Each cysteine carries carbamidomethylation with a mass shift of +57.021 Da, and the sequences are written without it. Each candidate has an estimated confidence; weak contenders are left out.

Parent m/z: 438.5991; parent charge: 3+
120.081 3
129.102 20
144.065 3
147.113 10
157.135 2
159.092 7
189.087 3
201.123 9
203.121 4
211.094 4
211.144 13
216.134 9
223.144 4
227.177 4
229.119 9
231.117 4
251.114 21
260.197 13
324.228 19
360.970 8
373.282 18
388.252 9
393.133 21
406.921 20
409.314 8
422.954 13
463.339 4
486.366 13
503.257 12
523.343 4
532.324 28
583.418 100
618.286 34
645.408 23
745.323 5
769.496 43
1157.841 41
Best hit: LDTSKWPLLLK
Assignment confidence: firm
Also possible: -
Theoretical neutral mass: 1312.7755 Da
Error: -0.0 ppm
Share of listed intensity explained: 46%
Bond coverage: 7 of 10
Protein match: Uncharacterized protein (CHLRE_03g172950v5, A0A2K3DX78)
Position in protein: 47-57
Taxon: Chlamydomonas reinhardtii
Marked peaks:
583.418 → y5
769.496 → y6
129.102 → y1-H2O
324.228 → internal PLL
373.282 → y3
260.197 → y2
486.366 → y4
147.113 → y1
229.119 → b2
201.123 → a2
159.092 → imm(W)

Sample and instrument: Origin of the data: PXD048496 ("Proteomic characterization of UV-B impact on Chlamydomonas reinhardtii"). Organism: Chlamydomonas reinhardtii. The sample: material: cells, membrane-enriched pellet; treatment: UV-B; time: 16 h; medium: High Salt Medium. The peptides result from digestion with trypsin. What were the spectra measured on? Q Exactive HF.